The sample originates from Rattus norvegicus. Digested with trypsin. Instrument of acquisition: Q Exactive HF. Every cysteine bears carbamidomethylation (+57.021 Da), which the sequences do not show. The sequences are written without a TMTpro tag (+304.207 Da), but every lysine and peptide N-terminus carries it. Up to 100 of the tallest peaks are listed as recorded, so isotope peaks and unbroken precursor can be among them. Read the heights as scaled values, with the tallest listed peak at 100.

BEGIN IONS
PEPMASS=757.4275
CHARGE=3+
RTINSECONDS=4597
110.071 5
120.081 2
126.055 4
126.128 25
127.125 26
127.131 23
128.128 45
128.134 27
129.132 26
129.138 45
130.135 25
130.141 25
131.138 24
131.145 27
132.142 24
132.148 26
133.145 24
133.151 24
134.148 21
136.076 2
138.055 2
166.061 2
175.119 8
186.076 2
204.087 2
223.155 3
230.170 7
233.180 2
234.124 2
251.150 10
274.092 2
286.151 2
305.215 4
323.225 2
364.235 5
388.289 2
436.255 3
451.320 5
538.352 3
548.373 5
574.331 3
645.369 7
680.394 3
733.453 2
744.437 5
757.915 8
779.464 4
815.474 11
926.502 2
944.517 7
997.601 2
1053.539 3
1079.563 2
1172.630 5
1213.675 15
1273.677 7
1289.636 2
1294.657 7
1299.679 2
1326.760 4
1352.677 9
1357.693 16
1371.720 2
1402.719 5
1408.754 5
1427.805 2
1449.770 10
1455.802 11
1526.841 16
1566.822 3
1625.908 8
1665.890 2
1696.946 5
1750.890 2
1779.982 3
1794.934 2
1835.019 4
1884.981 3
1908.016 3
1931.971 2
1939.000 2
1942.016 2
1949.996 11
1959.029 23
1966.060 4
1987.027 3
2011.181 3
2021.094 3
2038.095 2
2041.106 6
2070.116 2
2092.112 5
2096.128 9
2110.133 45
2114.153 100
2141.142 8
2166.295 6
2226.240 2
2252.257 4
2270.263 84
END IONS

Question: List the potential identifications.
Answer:
#1 MKETDLEAVATAVQR | firm

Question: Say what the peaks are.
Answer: reporter ion = 126.13, reporter ion = 127.13, reporter ion = 127.13, reporter ion = 128.13, reporter ion = 128.13, reporter ion = 129.13, reporter ion = 129.14, reporter ion = 130.14, reporter ion = 130.14, reporter ion = 131.14, reporter ion = 131.15, reporter ion = 132.14, reporter ion = 132.15, reporter ion = 133.15, reporter ion = 133.15, reporter ion = 134.15, y1 = 175.12, y2-NH3 = 286.15, cleaved tag = 305.22, b1 = 436.26, y5 = 574.33, y6 = 645.37, y7 = 744.44, y8 = 815.47, y9-H2O = 926.50, y9 = 944.52, b3 = 997.60, y11 = 1172.63, b5 = 1213.68, y12 = 1273.68, b6 = 1326.76, y13 = 1402.72, a7 = 1427.81, b7 = 1455.80, b8 = 1526.84, b9 = 1625.91, b10 = 1696.95, b11-H2O = 1779.98, y14 = 1835.02, precursor = 2270.26

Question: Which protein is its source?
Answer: Exocyst complex component 3 (Exoc3, Q62825), residues 11 to 25.

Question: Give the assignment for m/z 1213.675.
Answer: m/z 1213.675 represents b5, namely the first 5 residues (MKETD), charge 1+.

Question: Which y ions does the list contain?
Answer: y1, y5, y6, y7, y8, y9, y11, y12, y13 and y14.